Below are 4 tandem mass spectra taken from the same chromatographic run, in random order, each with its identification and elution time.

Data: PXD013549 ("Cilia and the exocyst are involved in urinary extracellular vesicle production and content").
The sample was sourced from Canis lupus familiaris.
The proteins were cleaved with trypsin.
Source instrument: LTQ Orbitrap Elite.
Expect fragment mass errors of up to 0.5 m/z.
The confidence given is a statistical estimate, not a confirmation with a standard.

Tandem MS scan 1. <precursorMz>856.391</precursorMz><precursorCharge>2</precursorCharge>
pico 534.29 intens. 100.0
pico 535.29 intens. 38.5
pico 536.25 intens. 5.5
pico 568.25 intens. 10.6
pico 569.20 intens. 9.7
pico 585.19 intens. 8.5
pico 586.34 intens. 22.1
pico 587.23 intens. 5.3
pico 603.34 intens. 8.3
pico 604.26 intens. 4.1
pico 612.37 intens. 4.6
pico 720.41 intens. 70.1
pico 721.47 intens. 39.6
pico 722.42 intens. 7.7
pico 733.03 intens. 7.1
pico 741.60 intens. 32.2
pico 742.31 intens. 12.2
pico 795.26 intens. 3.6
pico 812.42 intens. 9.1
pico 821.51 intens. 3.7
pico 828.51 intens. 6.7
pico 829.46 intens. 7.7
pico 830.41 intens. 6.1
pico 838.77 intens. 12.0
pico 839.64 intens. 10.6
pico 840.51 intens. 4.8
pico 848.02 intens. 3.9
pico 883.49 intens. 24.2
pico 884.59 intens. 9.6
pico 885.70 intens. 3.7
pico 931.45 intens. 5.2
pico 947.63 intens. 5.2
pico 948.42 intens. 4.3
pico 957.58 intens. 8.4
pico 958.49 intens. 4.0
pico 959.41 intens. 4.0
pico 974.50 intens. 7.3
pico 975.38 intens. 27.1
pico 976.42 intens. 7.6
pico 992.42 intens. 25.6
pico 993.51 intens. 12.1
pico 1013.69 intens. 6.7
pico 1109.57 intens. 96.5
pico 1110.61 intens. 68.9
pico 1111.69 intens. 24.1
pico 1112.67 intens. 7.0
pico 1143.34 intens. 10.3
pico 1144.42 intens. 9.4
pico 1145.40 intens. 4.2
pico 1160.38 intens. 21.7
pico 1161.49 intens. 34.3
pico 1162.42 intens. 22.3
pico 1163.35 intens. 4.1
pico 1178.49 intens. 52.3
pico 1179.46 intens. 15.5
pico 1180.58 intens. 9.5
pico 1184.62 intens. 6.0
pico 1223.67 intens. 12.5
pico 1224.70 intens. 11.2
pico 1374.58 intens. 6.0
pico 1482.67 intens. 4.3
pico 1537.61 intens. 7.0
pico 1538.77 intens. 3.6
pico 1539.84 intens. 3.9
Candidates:
1. TESGNNPEYWPVYR (near certain)
Explained peaks: y4 = 534.29, y4 isotope = 535.29, b6-H2O = 585.19, b6-NH3 = 586.34, b6-NH3 isotope = 587.23, b6 = 603.34, b6 isotope = 604.26, y9^2+ = 612.37, y5 = 720.41, y5 isotope = 721.47, y12^2+ = 741.60, b8-NH3 = 812.42, b8 = 829.46, y6 = 883.49, y6 isotope = 884.59, b9-H2O = 974.50, b9-NH3 = 975.38, b9-NH3 isotope = 976.42, b9 = 992.42, b9 isotope = 993.51, y8 = 1109.57, y8 isotope = 1110.61, b10-NH3 = 1161.49, b10-NH3 isotope = 1162.42, b10 = 1178.49, b10 isotope = 1179.46, y9 = 1223.67, y9 isotope = 1224.70, b12 = 1374.58, b13 = 1537.61, b13 isotope = 1538.77
RT: 92.7 min

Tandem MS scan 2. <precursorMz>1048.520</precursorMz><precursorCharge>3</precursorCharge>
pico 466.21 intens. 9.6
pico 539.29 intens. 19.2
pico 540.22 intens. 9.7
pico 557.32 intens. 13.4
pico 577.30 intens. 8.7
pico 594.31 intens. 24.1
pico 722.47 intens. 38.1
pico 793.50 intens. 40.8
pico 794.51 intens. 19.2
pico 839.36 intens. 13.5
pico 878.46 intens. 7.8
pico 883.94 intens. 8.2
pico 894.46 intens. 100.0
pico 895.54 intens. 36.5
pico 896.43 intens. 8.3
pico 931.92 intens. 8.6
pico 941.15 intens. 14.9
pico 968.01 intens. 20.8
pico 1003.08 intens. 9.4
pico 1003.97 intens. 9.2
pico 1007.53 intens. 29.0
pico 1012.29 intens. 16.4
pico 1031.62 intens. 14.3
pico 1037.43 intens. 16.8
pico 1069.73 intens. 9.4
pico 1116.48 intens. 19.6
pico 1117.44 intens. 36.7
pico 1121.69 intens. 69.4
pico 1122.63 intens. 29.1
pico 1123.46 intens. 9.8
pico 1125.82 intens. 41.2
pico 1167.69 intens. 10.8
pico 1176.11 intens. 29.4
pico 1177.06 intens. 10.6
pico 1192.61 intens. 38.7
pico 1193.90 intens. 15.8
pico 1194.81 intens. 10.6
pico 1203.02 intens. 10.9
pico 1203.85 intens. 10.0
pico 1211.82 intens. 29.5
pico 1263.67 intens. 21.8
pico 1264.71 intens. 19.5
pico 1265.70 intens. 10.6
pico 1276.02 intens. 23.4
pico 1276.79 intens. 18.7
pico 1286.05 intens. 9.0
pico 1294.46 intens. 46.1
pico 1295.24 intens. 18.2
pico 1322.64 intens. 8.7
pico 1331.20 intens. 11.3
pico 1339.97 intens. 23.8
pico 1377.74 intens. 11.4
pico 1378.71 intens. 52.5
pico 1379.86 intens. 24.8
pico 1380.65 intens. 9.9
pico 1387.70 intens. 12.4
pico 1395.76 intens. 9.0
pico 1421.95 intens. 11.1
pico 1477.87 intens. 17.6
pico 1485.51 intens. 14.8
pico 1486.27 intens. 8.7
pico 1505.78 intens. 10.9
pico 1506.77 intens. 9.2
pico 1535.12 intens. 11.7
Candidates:
1. QGGQADPLQKEELQSGVDAANITAQQYQR (near certain)
Explained peaks: y3 = 466.21, b6-H2O = 539.29, b6 = 557.32, y4 = 594.31, y5 = 722.47, y6 = 793.50, y6 isotope = 794.51, b9-NH3 = 878.46, y7 = 894.46, y17^2+ or b18-H2O^2+ = 931.92, b18^2+ = 941.15, b20-H2O^2+ = 1003.08, y8 = 1007.53, b20^2+ = 1012.29, y9 = 1121.69, y9 isotope = 1122.63, b22^2+ = 1125.82, b23^2+ = 1176.11, y10 = 1192.61, b24^2+ = 1211.82, y11 = 1263.67, y11 isotope = 1264.71, y23^2+ = 1294.46, b26^2+ = 1339.97, y12 = 1378.71, y12 isotope = 1379.86, y13 = 1477.87, b28^2+ = 1485.51
RT: 97.6 min

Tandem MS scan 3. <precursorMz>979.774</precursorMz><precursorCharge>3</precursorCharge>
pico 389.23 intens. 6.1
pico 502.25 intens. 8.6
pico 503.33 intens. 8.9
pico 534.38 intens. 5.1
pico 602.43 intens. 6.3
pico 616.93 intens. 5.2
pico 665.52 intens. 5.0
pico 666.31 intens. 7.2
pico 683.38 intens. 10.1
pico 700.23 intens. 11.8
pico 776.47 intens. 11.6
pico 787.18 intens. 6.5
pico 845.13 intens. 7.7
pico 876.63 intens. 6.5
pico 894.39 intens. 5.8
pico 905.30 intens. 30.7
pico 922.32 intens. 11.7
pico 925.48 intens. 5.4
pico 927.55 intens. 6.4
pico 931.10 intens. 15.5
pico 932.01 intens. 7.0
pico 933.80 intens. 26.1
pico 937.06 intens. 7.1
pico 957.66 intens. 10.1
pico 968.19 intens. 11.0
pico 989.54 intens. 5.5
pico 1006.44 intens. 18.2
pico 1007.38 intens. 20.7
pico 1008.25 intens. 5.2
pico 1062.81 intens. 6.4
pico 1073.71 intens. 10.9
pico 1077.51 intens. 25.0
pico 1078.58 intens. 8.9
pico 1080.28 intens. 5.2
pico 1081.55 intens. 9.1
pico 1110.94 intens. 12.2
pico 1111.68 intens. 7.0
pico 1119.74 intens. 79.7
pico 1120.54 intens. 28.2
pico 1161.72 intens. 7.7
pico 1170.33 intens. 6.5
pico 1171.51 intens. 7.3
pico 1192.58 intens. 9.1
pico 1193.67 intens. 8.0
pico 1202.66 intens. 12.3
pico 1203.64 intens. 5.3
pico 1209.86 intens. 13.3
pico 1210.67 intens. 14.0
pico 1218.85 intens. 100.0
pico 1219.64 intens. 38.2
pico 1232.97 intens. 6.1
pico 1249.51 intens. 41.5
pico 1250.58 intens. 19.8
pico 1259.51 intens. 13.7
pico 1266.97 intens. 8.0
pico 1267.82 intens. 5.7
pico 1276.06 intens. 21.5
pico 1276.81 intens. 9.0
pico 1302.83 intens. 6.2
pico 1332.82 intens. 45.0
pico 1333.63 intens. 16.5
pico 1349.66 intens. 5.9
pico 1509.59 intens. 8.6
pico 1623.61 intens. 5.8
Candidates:
1. LC[+57.0215]NNPTPQFGGKDC[+57.0215]VGDATENQIC[+57.0215]NK (near certain)
Explained peaks: b4 = 502.25, y4 = 534.38, b6 = 700.23, y6 = 776.47, y15^2+ = 876.63, y7 = 905.30, b17-NH3^2+ or b17-H2O^2+ = 922.32, b8 = 925.48, b17^2+ = 931.10, y17^2+ = 933.80, b18-H2O^2+ = 957.66, y8 = 1006.44, y18^2+ = 1007.38, y9 = 1077.51, y9 isotope = 1078.58, b20^2+ = 1081.55, y20-NH3^2+ or y20-H2O^2+ = 1110.94, y20^2+ = 1119.74, y10 = 1192.58, y10 isotope = 1193.67, b22^2+ = 1202.66, y22^2+ = 1218.85, y11 = 1249.51, y11 isotope = 1250.58, b23^2+ = 1259.51, y23^2+ = 1276.06, y24^2+ = 1332.82, y14 = 1623.61
RT: 72.3 min

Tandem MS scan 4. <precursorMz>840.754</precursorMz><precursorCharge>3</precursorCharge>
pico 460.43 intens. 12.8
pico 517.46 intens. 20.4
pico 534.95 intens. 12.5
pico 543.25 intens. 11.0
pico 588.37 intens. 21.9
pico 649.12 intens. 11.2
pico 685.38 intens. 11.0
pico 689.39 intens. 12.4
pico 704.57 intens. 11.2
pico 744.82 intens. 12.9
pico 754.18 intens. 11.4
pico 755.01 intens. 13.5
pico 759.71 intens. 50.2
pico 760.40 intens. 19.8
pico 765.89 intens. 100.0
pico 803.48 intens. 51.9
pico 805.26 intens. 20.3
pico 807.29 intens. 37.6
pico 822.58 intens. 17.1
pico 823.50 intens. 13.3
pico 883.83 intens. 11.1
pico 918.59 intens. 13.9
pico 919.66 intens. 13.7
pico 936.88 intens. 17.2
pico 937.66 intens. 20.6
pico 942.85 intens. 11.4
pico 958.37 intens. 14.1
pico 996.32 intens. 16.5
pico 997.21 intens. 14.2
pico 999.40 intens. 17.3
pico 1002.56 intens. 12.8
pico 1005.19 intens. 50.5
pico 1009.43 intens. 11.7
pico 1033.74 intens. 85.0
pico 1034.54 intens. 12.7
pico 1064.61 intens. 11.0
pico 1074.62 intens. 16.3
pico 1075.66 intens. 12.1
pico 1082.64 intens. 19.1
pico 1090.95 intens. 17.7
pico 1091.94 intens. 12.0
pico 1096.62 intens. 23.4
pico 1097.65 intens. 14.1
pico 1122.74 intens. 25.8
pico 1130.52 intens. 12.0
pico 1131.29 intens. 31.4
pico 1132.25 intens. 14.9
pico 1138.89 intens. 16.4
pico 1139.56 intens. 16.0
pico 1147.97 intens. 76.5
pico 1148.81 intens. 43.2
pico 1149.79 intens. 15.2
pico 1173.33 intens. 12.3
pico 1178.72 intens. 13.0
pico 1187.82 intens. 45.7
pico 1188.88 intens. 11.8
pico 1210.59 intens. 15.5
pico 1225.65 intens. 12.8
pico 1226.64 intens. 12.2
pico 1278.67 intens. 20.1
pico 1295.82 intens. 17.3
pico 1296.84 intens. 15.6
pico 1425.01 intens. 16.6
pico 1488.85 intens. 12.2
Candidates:
1. IINNGHSFNVEFDDSQDKTVLK (near certain)
Explained peaks: y4 = 460.43, y9^2+ = 517.46, y5 = 588.37, b13^2+ = 744.82, y21^3+ = 803.48, y8 = 918.59, y16^2+ = 936.88, y17^2+ = 1005.19, y9 = 1033.74, y9 isotope = 1034.54, y19^2+ = 1090.95, b10 = 1096.62, b10 isotope = 1097.65, b20^2+ = 1131.29, y20^2+ = 1147.97, b21-H2O^2+ = 1178.72, b21^2+ = 1187.82, b11 = 1225.65, b11 isotope = 1226.64, y11 = 1295.82, y11 isotope = 1296.84, y12 = 1425.01
RT: 87.4 min